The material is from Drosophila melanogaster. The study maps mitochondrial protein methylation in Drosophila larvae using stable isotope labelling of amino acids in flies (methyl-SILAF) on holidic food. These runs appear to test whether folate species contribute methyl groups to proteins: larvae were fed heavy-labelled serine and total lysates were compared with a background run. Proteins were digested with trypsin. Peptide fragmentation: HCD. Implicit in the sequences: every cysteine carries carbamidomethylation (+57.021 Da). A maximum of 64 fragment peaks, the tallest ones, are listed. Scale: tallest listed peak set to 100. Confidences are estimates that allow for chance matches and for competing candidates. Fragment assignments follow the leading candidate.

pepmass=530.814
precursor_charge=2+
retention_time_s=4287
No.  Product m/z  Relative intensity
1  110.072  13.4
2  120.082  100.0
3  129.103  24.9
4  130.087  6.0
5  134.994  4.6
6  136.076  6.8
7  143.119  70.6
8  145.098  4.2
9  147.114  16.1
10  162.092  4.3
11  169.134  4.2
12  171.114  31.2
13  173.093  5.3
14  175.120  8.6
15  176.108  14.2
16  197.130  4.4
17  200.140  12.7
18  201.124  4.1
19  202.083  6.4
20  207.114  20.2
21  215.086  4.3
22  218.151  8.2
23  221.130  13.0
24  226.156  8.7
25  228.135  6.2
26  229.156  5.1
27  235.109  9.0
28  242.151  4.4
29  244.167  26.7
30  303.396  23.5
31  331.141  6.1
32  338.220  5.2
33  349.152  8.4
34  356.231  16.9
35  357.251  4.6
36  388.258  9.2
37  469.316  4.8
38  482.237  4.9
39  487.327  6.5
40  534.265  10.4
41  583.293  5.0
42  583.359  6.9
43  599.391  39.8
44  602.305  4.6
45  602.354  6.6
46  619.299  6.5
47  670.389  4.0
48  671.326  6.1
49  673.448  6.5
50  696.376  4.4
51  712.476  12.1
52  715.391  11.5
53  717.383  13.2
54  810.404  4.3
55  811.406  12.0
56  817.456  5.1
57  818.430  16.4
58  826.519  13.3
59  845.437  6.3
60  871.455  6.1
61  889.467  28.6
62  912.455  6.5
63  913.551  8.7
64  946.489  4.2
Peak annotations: 147.114 = y1+, 244.167 = y2+, 357.251 = y3+, 599.391 = y6+, 712.476 = y7+, 826.519 = y8+, 913.551 = y9+, 235.109 = b2+, 349.152 = b3+, 817.456 = b8+, 129.103 = y1-H2O+, 130.087 = y1-NH3+, 226.156 = y2-H2O+, 331.141 = b3-H2O+, 207.114 = a2+, 228.135 = int LGG, 356.231 = int LGGK, 120.082 = Imm-F
Top hit: FSNLGGKLPK [0.99]
Chemical formula: C49H81N13O13 | Theoretical neutral mass: 1059.6077 Da | Backbone bonds with an ion: 7 of 9 | Protein match: ATP-dependent zinc metalloprotease YME1L (YME1L, F3YDF1) | Taxon: Drosophila melanogaster | Residues the ladder does not order: G5-K7